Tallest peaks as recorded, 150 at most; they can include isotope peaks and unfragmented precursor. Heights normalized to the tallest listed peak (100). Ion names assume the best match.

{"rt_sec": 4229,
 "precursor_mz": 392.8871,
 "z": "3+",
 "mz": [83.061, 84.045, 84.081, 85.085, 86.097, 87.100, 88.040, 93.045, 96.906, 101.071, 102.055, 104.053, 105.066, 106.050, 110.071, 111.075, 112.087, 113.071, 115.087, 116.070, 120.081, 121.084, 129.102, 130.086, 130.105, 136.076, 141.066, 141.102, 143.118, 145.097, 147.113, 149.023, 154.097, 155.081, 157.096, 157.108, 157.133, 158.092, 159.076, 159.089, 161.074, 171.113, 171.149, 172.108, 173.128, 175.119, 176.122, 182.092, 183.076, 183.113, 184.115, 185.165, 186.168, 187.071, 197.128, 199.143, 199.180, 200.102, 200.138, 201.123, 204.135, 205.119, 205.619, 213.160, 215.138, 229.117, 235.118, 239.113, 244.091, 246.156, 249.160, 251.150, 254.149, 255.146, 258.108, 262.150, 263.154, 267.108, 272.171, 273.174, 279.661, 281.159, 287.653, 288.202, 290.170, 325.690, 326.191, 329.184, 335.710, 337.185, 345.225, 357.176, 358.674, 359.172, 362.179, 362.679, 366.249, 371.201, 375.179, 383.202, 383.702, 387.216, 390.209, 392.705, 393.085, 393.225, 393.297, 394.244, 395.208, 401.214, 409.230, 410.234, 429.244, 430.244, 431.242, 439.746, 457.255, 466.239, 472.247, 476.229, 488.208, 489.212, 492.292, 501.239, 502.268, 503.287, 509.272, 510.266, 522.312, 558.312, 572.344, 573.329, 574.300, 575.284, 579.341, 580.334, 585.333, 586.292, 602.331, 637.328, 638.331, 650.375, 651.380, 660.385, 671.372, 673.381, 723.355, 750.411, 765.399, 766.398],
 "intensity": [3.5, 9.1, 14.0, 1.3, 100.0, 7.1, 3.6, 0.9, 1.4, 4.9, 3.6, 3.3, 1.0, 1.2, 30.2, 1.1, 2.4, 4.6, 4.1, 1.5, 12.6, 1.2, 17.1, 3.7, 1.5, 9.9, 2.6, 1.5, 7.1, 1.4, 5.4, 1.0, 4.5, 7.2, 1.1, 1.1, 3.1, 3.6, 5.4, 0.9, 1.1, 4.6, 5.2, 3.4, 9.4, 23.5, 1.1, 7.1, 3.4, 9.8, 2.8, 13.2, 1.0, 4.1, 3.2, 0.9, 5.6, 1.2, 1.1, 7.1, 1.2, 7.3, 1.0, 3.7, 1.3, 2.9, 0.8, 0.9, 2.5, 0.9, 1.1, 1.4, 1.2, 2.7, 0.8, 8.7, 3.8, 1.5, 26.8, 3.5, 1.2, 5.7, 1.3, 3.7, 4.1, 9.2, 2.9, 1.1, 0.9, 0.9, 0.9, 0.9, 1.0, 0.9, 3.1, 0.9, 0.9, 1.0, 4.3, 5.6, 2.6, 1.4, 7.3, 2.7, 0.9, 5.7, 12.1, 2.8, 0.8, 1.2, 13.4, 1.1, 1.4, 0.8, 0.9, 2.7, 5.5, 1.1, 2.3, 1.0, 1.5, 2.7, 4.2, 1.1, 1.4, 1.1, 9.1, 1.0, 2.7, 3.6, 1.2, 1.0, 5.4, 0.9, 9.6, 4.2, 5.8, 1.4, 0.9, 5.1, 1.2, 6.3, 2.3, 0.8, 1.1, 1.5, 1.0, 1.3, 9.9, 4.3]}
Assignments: y1 (175.12), y2 (272.17), y3 (409.23), y3++ (205.12), y4 (522.31), y5 (579.34), y5++ (290.17), y6 (650.38), y6++ (325.69), y7 (765.40), y7++ (383.20), y8++ (439.75), b2 (200.10), y1-H2O (157.11), y1-NH3 (158.09), y2-NH3 (255.15), b2-H2O (182.09), b2-NH3 (183.08), b3-H2O (281.16), b5-H2O (509.27), b7-H2O (637.33), b8-H2O (750.41), a1 (101.07), a2 (172.11), p-NH3+++ (387.22), int(AV-CO) (143.12), int(DA-CO) (159.08), int(AV) (171.11), int(VI-CO) (185.17), int(DA) (187.07), int(ID-CO) (201.12), int(VI) (213.16), int(ID) (229.12), int(HP) (235.12), int(DAG) (244.09), int(LH) (251.15), int(IDAG) (357.18), immonium Q-NH3 (84.05), immonium L/I (86.10), immonium D (88.04), immonium H (110.07), immonium R-NH3 (112.09), immonium L/I iso1 (87.10), immonium H iso1 (111.08), y1 iso1 (176.12), int(VI-CO) iso1 (186.17), y3++ iso1 (205.62), y2 iso1 (273.17), y6++ iso1 (326.19), y7++ iso1 (383.70), y3 iso1 (410.23), b7-H2O iso1 (638.33), y6 iso1 (651.38), y7 iso1 (766.40)
Candidate: QAVIDAGLHPR
Match probability: 0.99
Formula: C51H85N17O15
Precursor mass error: -1.4 ppm
Backbone bonds with an ion: 9 of 10

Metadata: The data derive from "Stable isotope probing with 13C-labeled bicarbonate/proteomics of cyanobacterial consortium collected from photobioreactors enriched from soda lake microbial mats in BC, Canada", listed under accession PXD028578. The sample: organism: cyanobacterial consortium (Candidatus Phormidium alkaliphilum with heterotrophic bacteria); material: cell pellet; treatment: 13C-bicarbonate (2% 13C); setting: stirred photobioreactor, 16:8 h light:dark. Digestion was done with trypsin. MS/MS on Q Exactive, fragmentation by HCD.